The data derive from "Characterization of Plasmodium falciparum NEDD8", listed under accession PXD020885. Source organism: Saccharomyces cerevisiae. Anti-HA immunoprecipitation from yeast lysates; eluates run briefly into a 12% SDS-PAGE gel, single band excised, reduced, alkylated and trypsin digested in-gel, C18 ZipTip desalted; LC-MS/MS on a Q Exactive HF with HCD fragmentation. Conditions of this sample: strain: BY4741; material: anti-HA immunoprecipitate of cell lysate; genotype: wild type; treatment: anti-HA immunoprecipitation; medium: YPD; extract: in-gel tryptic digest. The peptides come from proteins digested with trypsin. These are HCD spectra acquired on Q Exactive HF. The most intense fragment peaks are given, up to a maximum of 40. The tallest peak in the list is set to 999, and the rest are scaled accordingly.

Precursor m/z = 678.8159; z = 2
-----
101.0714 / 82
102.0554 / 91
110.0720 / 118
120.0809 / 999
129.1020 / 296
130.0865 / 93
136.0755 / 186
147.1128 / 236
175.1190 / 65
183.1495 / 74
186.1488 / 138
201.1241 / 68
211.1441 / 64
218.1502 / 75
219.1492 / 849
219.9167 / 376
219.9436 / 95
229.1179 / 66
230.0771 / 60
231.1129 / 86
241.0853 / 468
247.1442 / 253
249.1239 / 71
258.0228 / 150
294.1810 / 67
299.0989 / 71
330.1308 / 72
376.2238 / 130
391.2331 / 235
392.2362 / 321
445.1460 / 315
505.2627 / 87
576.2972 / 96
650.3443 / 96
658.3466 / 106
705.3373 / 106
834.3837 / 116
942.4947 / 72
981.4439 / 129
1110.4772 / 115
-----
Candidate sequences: {"FVEFEEAESAAK": "90%"}
Modifications: none
Monoisotopic mass: 1355.6245 Da
Mass error: -5.4 ppm
Matched intensity: 52%
Cleavages seen: 9 of 11
From protein: Serine/arginine (SR)-type shuttling mRNA binding protein NPL3 (NPL3, Q01560)
Protein positions: 162-173
Species: Saccharomyces cerevisiae
Cleavage: one end was not made by the enzyme
Matched peaks:
-----
101.0714 / 82 <?>
102.0554 / 91 <immonium E>
110.0720 / 118 <?>
120.0809 / 999 <immonium F>
129.1020 / 296 <y1-H2O>
130.0865 / 93 <y1-NH3>
136.0755 / 186 <?>
147.1128 / 236 <y1>
175.1190 / 65 <?>
183.1495 / 74 <?>
186.1488 / 138 <?>
201.1241 / 68 <y2-NH3>
211.1441 / 64 <?>
218.1502 / 75 <y2>
219.1492 / 849 <a2>
219.9167 / 376 <?>
219.9436 / 95 <?>
229.1179 / 66 <int(VE)>
230.0771 / 60 <?>
231.1129 / 86 <?>
241.0853 / 468 <?>
247.1442 / 253 <b2>
249.1239 / 71 <?>
258.0228 / 150 <?>
294.1810 / 67 <?>
299.0989 / 71 <?>
330.1308 / 72 <int(EEA)>
376.2238 / 130 <y4>
391.2331 / 235 <?>
392.2362 / 321 <?>
445.1460 / 315 <?>
505.2627 / 87 <y5>
576.2972 / 96 <y6>
650.3443 / 96 <?>
658.3466 / 106 <?>
705.3373 / 106 <y7>
834.3837 / 116 <y8>
942.4947 / 72 <?>
981.4439 / 129 <y9>
1110.4772 / 115 <?>
-----